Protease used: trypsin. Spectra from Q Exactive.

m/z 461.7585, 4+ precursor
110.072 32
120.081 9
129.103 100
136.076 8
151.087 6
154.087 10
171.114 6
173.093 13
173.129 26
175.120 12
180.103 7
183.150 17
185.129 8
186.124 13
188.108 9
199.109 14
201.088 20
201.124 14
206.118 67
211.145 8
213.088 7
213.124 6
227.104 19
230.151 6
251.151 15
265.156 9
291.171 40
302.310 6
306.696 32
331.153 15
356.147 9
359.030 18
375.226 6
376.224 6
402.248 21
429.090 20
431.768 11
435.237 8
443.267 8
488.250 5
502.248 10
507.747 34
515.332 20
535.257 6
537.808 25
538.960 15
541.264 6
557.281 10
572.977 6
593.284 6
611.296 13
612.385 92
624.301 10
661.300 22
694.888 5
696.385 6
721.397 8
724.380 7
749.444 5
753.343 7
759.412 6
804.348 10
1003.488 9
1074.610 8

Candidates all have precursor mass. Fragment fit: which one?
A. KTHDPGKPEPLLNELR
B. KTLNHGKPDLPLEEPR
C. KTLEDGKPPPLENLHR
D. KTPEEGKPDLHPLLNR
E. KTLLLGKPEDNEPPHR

Selected: D, KTPEEGKPDLHPLLNR. Matched ions (b and y): 3 for A, 3 for B, 4 for C, 14 for D and 3 for E.

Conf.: 0.99
Peak assignments:
| m/z | ion |
|---|---|
| 110.07 | immonium H |
| 175.12 | y1 |
| 213.12 | b2-NH3 |
| 230.15 | b2 |
| 306.70 | y5++ |
| 356.15 | internal PEE |
| 375.23 | y6++ |
| 402.25 | y3 |
| 431.77 | y7++ |
| 515.33 | y4 |
| 537.81 | y9++ |
| 538.96 | y14+++ |
| 541.26 | internal PEEGK |
| 612.39 | y5 |
| 624.30 | b6-H2O |
| 694.89 | y12++ |
| 749.44 | y6 |
| 759.41 | y13++ |
| 1074.61 | y9 |